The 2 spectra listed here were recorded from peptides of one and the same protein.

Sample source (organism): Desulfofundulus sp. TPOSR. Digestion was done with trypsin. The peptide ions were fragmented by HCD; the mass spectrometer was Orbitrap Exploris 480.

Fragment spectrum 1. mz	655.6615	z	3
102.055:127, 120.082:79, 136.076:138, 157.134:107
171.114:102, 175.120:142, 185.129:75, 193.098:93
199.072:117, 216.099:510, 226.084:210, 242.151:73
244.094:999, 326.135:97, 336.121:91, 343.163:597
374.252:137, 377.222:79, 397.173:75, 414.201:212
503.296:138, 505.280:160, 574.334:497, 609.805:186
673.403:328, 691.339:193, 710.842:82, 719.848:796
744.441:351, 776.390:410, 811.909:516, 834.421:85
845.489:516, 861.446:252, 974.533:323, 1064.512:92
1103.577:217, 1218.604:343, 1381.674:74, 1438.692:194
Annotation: 175.120 (y(1) +R), 374.252 (y(3) +AK), 503.296 (y(4) +E), 574.334 (y(5) +A), 673.403 (y(6) +V), 744.441 (y(7) +A), 845.489 (y(8) +T), 974.533 (y(9) +E), 1103.577 (y(10) +E), 1218.604 (y(11) +D), 609.805 (y(11)++), 1381.674 (y(12) +Y), 691.339 (y(12)++), 1438.692 (y(13) +G), 719.848 (y(13)++), 776.390 (y(14)++ +L), 811.909 (y(15)++ +A), 861.446 (y(16)++ +V), 244.094 (b(2) +NE), 343.163 (b(3) +V), 414.201 (b(4) +A), 710.842 (y(13)-H2O++), 226.084 (b(2)-H2O), 326.135 (b(3)-NH3), 397.173 (b(4)-NH3), 216.099 (a(2)), 157.134 (int. AL-CO), 171.114 (int. VA), 185.129 (int. AL), 242.151 (int. ALG), 336.121 (int. GYD), 102.055 (imm. E), 136.076 (imm. Y)
Top candidate: NEVALGYDEETAVAEAKR
P(correct): 99%

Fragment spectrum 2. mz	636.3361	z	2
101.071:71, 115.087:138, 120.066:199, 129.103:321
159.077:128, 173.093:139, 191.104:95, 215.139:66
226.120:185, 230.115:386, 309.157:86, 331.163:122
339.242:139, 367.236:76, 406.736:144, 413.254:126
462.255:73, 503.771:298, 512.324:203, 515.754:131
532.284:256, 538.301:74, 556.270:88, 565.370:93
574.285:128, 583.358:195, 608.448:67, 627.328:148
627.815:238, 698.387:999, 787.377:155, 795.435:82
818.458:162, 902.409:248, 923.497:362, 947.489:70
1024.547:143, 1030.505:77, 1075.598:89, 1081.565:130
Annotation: 120.066 (y(1) +T), 191.104 (y(2) +A), 574.285 (y(6)), 413.254 (b(4)), 512.324 (b(5) +V), 583.358 (b(6) +A), 698.387 (b(7) +D), 795.435 (b(8) +P), 923.497 (b(9) +Q), 462.255 (b(9)++), 1024.547 (b(10) +T), 1081.565 (b(11) +G), 173.093 (y(2)-H2O), 230.115 (y(3)-H2O), 331.163 (y(4)-H2O), 556.270 (y(6)-H2O), 503.771 (b(10)-H2O++), 532.284 (b(11)-H2O++), 627.328 (prec-H2O++), 159.077 (int. TG), 226.120 (int. PQ), 101.071 (imm. Q)
Top candidate: KGNIVADPQTGAT
P(correct): 99%

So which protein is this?
Glutamate synthase (NADPH/NADH) small chain (SAMN02745219_02206, A0A1M6I5E3, Desulfofundulus thermosubterraneus).

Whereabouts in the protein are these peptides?
NEVALGYDEETAVAEAKR (27-44), KGNIVADPQTGAT (416-428).

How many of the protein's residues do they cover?
31 of 469 amino acid residues (7%).